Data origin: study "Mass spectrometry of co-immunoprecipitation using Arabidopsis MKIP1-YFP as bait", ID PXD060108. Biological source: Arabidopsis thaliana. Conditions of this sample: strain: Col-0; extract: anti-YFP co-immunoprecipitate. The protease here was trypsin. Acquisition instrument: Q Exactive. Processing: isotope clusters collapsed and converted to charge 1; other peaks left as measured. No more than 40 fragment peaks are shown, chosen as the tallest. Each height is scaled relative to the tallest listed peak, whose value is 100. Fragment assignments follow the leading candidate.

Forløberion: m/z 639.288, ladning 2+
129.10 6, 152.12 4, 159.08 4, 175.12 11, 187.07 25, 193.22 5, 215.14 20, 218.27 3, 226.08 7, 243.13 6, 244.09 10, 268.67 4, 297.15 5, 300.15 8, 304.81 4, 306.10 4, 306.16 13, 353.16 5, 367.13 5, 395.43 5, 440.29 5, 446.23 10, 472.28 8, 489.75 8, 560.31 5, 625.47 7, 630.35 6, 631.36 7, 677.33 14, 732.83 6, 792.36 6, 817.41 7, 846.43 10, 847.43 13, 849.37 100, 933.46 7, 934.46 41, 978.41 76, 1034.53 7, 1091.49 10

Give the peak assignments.
y1 +R: 175.12
y2 +M: 306.16
y5 +ELE: 677.33
y6 +D: 792.36
y7 +G: 849.37
y8 +E: 978.41
y9 +I: 1091.49
b2 +GE: 187.07
b3 +I: 300.15
a2: 159.08
int(EI-CO): 215.14
int(EI): 243.13

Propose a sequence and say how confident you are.
GEIEGDELEMR
Certainty: 0.99